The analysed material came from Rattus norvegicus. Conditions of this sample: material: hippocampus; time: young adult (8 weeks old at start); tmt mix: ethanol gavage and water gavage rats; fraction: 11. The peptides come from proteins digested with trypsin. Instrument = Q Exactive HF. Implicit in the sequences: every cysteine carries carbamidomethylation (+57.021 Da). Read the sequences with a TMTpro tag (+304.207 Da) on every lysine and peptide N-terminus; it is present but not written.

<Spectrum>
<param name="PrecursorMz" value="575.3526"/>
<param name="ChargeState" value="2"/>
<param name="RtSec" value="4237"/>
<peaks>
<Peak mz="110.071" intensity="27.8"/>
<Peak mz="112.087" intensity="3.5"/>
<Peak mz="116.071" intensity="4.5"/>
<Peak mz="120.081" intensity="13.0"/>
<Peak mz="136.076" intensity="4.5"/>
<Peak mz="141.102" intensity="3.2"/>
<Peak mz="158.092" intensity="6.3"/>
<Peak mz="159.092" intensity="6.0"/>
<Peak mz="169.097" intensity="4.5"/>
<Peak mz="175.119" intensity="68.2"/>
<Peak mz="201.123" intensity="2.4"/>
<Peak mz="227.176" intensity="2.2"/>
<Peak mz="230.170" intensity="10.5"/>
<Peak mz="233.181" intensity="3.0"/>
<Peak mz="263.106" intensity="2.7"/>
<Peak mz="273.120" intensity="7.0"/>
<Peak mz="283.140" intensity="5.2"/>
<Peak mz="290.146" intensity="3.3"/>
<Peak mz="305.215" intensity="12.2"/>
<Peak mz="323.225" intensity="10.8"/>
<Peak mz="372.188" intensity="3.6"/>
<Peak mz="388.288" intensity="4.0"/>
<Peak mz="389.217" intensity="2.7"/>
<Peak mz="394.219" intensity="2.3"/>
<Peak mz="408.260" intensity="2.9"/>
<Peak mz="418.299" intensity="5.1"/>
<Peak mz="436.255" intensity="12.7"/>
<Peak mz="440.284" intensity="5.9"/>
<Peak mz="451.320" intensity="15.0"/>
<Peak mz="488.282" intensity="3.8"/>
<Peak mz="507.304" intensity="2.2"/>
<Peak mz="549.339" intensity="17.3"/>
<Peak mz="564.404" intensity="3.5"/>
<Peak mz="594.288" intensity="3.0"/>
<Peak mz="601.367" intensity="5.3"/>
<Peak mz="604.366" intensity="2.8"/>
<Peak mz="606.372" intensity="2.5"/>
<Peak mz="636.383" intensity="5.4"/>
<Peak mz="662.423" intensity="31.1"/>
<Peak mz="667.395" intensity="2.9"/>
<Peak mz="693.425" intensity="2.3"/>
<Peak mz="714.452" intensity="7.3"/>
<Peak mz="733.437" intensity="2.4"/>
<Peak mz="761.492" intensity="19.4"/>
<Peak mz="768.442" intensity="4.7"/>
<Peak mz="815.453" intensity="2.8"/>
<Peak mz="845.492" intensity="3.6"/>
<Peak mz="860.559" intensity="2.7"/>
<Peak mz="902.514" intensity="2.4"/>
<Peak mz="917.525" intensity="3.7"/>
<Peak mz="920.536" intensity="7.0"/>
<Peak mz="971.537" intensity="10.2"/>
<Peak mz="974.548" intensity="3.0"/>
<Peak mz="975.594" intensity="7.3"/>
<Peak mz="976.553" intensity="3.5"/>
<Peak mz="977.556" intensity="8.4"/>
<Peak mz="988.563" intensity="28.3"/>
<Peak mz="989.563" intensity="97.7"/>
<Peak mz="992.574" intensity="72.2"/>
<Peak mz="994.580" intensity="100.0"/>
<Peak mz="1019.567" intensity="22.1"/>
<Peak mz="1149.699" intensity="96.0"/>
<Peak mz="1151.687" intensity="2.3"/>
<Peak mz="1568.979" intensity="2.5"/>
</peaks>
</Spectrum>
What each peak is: y1 +R (175.119) | y2 +D (290.146) | y3 +V (389.217) | y4 +V (488.282) | y5 +L (601.367) | y6 +I (714.452) | b1 +M (436.255) | b2 +I (549.339) | b3 +L (662.423) | b4 +V (761.492) | b5 +V (860.559) | b6 +D (975.594) | y1-NH3 (158.092) | y2-NH3 (273.120) | y3-NH3 (372.188) | a1 (408.260) | p (1149.699) | Imm-R-NH3 (112.087) | intact tag (305.215)
Sequence: MILVVDR
P(correct): 99%
PTMs: only the fixed ones | Molecular formula: C45[13C]7H93N11[15N]2O13S | Monoisotopic mass: 1148.6912 Da | Share of listed intensity explained: 37% | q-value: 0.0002 | From protein: Laminin subunit alpha-4 (Lama4, F1LTF8) | Protein positions: 1144-1150 | Organism: Rattus norvegicus | Neutral mass: 1148.691 Da | Residues the ladder does not order: none